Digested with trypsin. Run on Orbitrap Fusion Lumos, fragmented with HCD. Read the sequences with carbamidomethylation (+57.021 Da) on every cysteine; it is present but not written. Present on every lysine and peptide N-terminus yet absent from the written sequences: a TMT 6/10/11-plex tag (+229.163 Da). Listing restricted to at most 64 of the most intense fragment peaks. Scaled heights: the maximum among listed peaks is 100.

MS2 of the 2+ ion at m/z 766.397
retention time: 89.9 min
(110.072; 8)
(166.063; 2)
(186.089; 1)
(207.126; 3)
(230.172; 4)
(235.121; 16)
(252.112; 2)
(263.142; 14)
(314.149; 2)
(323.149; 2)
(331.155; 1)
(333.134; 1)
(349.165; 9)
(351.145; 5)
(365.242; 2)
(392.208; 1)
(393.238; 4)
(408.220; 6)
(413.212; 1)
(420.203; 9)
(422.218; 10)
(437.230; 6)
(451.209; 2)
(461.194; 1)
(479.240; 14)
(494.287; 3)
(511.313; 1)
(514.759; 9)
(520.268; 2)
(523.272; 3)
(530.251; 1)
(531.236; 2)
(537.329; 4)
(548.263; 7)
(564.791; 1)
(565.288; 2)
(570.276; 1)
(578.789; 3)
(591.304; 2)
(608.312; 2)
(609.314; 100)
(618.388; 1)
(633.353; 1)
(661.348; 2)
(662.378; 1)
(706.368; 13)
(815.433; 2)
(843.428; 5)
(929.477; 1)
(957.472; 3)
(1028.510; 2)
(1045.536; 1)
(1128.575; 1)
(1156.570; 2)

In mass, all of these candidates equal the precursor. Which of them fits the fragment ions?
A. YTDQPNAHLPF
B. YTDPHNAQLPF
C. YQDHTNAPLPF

Answer: B
A count of matched b and y ions gives 7 for A, 13 for B and 6 for C.

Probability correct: 99%
Matched peaks: 609.314 = b3; 235.121 = int. PH; 479.240 = b6^2; 263.142 = y2; 706.368 = b4; 422.218 = b5^2; 349.165 = int. PHN; 420.203 = int. PHNA; 514.759 = b7^2; 110.072 = imm. H; 548.263 = int. PHNAQ; 843.428 = b5; 230.172 = tag ion; 393.238 = b1; 207.126 = int. PH-CO; 494.287 = b2; 957.472 = b6; 578.789 = b8^2; 314.149 = int. NAQ; 1156.570 = b8; 815.433 = a5; 1028.510 = b7; 252.112 = int. HN; 591.304 = b3-H2O; 365.242 = a1; 661.348 = int. PHNAQL; 451.209 = int. HNAQ; 323.149 = int. HNA; 413.212 = b5-H2O^2; 929.477 = a6; 1128.575 = a8; 186.089 = int. NA